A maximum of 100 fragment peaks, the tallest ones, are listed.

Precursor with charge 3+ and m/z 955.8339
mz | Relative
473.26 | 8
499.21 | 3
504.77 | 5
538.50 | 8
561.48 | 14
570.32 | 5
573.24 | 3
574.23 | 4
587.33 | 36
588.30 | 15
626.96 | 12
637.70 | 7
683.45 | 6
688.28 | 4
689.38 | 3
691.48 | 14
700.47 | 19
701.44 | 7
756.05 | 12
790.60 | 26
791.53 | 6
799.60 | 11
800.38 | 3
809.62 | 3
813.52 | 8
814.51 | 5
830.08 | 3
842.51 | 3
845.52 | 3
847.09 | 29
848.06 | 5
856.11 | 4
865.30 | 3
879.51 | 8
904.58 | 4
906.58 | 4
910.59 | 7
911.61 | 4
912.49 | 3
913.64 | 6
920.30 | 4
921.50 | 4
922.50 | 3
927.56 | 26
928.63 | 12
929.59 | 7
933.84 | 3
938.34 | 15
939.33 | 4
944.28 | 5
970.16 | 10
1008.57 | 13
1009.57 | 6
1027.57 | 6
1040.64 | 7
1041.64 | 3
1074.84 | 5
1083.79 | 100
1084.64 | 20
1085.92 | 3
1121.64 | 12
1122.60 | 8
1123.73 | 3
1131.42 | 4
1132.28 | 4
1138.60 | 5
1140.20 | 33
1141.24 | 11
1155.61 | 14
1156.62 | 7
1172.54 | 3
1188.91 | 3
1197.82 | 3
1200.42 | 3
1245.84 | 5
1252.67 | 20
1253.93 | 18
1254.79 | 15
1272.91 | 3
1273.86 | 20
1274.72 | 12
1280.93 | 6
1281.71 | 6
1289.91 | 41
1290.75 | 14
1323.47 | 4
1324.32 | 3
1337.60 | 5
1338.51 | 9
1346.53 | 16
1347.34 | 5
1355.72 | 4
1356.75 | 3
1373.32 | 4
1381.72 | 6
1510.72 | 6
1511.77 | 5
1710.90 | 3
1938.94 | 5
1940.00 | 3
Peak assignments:
473.26: y4
587.33: y5 +N
700.47: y6 +L
813.52: y7 +L
927.56: y8 +N
1040.64: y9 +I
1155.61: y10 +D
1355.72: y12 +SL
879.51: b6
1008.57: b7 +E
1121.64: b8 +L
561.48: b8(2+)
1252.67: b9 +M
1381.72: b10 +E
691.48: b10(2+)
1510.72: b11 +E
756.05: b11(2+)
799.60: b12(2+) +S
1710.90: b13 +L
856.11: b13(2+)
913.64: b14(2+) +D
1938.94: b15 +I
970.16: b15(2+)
1083.79: b17(2+) +NL
1140.20: b18(2+) +L
1253.93: b20(2+) +NN
1289.91: b21(2+) +A
1346.53: b22(2+) +I
570.32: y5-NH3
683.45: y6-NH3
1138.60: y10-NH3
790.60: b12-H2O(2+)
847.09: b13-H2O(2+)
588.30: y5 iso1
701.44: y6 iso1
814.51: y7 iso1
928.63: y8 iso1
1009.57: b7 iso1
1122.60: b8 iso1
1156.62: y10 iso1
1356.75: y12 iso1
1511.77: b11 iso1
1940.00: b15 iso1
Likeliest peptide: (tmtpro)-TSGDTLELMEESLDINLLNNAIR (very high)
Formula: C115[13C]7H206N30[15N]2O44S; Intensity explained: 65%; Cleavages seen: 17 of 22; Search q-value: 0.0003; Protein match: Nuclear pore complex protein Nup160 (NUP160, Q12769); Taxon: Homo sapiens

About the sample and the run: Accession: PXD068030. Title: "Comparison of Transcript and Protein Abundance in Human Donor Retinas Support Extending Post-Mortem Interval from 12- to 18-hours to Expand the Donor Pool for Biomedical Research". The origin of the sample is Homo sapiens. The sample: material: retina (macular punch inferior to fovea); mixed in multiplex: post-mortem interval 12 h and 18 h, 7 donors; fraction: high pH fraction 23% acetonitrile. The sample was digested using trypsin. The instrument in this experiment was Orbitrap Eclipse; ions were fragmented by CID. The fragment scans are low resolution (about ±0.5 m/z).